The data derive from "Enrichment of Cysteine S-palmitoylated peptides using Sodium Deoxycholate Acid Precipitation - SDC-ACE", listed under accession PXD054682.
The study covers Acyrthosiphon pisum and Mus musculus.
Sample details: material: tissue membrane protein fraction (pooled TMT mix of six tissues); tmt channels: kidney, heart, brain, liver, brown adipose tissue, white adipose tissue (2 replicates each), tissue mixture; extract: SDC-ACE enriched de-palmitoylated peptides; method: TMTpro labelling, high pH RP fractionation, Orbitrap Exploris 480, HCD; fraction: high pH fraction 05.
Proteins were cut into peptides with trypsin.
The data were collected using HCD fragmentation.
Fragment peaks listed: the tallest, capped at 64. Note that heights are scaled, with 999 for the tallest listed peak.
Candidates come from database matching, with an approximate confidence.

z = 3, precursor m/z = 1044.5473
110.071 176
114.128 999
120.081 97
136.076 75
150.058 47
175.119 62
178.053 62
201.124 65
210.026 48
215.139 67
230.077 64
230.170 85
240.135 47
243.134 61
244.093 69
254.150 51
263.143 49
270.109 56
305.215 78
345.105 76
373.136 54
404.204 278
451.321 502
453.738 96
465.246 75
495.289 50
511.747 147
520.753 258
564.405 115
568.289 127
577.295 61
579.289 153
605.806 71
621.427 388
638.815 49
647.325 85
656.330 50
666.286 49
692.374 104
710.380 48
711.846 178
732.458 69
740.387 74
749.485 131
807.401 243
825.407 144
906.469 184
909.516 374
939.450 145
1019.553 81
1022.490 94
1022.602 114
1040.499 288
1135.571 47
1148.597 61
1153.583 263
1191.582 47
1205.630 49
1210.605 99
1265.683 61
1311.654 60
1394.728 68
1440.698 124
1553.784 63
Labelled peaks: 451.321 = y1 +K(tmtpro) | 564.405 = y2 +L | 621.427 = y3 +G | 749.485 = y4 +Q | 909.516 = y5 +C(cam) | 1022.602 = y6 +I | 1265.683 = y8 +DQ | 1394.728 = y9 +E | 495.289 = b1 +(tmtpro)-W(kyn) | 710.380 = b3 +NT | 825.407 = b4 +D | 939.450 = b5 +N | 1040.499 = b6 +T | 1153.583 = b7 +L | 1210.605 = b8 +G | 1311.654 = b9 +T | 1440.698 = b10 +E | 1553.784 = b11 +I | 732.458 = y4-NH3 | 692.374 = b3-H2O | 807.401 = b4-H2O | 1022.490 = b6-H2O | 1135.571 = b7-H2O | 215.139 = int TL | 230.077 = int DN | 243.134 = int EI | 244.093 = int DQ | 373.136 = int EDQ | 305.215 = tag ion
Assignment: (tmtpro)-W(kyn)NTDNTLGTEIAIEDQIC(cam)QGLK(tmtpro)
Chance of being right: 90%
Alternatives: none
Mods: a TMTpro tag on the N-terminus, oxidation to kynurenine on W1, carbamidomethylation on C18 and a TMTpro tag on K22
Theoretical neutral mass: 3130.6102 Da
Bond coverage: 18 of 21
Taxon: Mus musculus
Precursor neutral mass: 3130.620 Da
Order not fixed by the main ion series: N2-T3, A12-I13, D15-Q16